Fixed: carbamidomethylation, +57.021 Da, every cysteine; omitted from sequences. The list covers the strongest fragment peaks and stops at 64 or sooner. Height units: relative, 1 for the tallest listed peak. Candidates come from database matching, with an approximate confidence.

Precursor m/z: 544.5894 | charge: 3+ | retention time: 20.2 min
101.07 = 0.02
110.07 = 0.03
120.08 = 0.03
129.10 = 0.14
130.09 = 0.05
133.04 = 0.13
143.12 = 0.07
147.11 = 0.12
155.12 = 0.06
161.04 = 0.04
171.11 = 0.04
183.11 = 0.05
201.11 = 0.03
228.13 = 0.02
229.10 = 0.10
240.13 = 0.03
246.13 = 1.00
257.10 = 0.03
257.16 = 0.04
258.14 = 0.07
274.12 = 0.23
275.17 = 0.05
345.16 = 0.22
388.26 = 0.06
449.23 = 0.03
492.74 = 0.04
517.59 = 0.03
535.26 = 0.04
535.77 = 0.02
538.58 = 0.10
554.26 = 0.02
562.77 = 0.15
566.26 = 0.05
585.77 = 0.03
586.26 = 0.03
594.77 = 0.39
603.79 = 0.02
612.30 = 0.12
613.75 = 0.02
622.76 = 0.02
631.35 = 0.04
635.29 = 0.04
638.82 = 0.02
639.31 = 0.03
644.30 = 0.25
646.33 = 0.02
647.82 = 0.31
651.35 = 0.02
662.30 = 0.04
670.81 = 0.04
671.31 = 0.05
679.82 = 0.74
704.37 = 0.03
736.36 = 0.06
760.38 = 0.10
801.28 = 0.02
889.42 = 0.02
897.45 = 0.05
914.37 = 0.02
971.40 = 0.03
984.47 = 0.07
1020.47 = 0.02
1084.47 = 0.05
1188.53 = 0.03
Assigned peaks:
  147.11 y1 +K
  275.17 y2 +Q
  388.26 y3 +L
  760.38 y6 +NEE
  897.45 y7 +H
  449.23 y7^2
  984.47 y8 +S
  492.74 y8^2
  566.26 y9^2 +M(+15.99)
  1188.53 y10 +G
  594.77 y10^2
  644.30 y11^2 +V
  679.82 y12^2 +A
  736.36 y13^2 +L
  274.12 b2 +CL
  345.16 b3 +A
  622.76 b11^2
  129.10 y1-H2O
  130.09 y1-NH3
  257.16 y2-H2O
  258.14 y2-NH3
  562.77 y10-CH4SO^2
  585.77 y10-H2O^2
  586.26 y10-NH3^2
  612.30 y11-CH4SO^2
  647.82 y12-CH4SO^2
  670.81 y12-H2O^2
  671.31 y12-NH3^2
  704.37 y13-CH4SO^2
  613.75 b11-H2O^2
  133.04 a1
  246.13 a2
  538.58 p-H2O^3
  143.12 internal AV-CO
  171.11 internal AV
  228.13 internal AVG
  101.07 immonium Q
  110.07 immonium H
Match: CLAVGM(+15.99)SHNEELQK
Reliability: almost certain
Modified residues: oxidation on M6 | Molecular formula: C66H110N20O24S2 | Calculated monoisotopic mass: 1630.7443 Da | Error: +1.3 ppm | Explained intensity: 85% | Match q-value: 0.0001 | Precursor neutral mass: 1630.746 Da

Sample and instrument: Sample conditions: run type: standard; material: synthetic tryptic peptide pool. Data were collected with HCD fragmentation on Orbitrap Fusion ETD. Material: synthetic peptides.